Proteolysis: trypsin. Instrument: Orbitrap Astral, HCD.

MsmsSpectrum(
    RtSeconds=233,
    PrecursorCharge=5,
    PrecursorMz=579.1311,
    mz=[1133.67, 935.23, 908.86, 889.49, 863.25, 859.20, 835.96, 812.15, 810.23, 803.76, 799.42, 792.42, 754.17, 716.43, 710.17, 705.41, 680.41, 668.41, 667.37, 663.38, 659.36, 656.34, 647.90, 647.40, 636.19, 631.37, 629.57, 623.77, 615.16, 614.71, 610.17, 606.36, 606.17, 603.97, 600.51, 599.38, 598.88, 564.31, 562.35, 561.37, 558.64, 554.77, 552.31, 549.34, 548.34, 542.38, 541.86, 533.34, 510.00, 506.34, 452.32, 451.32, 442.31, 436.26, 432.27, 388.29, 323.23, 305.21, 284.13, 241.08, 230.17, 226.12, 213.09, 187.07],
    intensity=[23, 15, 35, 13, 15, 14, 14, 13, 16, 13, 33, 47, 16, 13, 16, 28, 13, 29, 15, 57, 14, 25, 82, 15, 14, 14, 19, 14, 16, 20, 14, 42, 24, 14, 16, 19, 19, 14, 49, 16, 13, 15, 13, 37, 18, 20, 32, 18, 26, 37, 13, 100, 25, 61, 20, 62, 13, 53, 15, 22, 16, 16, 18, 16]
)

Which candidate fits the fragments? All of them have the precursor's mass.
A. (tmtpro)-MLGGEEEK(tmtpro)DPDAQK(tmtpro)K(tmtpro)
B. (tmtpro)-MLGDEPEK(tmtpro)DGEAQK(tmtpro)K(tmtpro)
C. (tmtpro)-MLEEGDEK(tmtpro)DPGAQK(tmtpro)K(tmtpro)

A fits best. Matched b and y fragment ions: 15 for A, 7 for B and 6 for C.

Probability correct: 99%
Assignments:
187.07	internal GE
213.09	internal DP
284.13	internal PDA
305.21	whole tag
432.27	y6^3+
436.26	b1
442.31	y2^2+
451.32	y1
506.34	y3^2+
541.86	y4^2+
548.34	internal K(tmtpro)D
549.34	b2
561.37	internal QK(tmtpro)
562.35	internal EK(tmtpro)
599.38	y5^2+
606.36	b3
614.71	y8^3+
647.90	y6^2+
663.38	b4
705.41	y7^2+
792.42	b5
799.42	b9^2+